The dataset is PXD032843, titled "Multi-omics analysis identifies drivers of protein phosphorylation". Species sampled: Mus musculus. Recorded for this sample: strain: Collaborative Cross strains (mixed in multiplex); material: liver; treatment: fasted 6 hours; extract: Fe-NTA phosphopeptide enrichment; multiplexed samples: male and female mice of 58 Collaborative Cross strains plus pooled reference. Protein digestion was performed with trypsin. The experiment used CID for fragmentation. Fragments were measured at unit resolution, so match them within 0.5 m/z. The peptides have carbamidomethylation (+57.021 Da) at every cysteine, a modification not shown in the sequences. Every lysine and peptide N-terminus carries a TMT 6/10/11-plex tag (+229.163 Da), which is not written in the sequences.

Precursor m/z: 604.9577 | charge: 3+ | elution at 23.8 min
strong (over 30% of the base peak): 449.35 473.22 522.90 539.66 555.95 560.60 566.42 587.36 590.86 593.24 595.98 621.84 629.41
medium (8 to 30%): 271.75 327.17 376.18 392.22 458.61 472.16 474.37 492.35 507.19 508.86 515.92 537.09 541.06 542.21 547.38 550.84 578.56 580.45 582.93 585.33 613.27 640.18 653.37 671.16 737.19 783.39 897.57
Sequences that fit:
- HSEEANFES(ph)PK - 0.99
PTMs: phosphorylation on S9; Molecular formula: C70[13C]8H120N17[15N]2O28P; Monoisotopic mass: 1811.8497 Da; Error: +0.9 ppm; Share of listed intensity explained: 39%; Bonds covered: 6 of 10; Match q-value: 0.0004; Protein's organism: Mus musculus; Observed mass: 1811.851 Da
Identified fragments: y3-H3PO4++ (271.75), y1+ (376.18), b5++ (392.22), b6++ (449.35), y5++ (458.61), y2+ (473.22), y2+ isotope (474.37), y6++ (515.92), b7++ (522.90), b8++ (587.36), b9-H3PO4++ (621.84), y3+ (640.18), b5+ (783.39)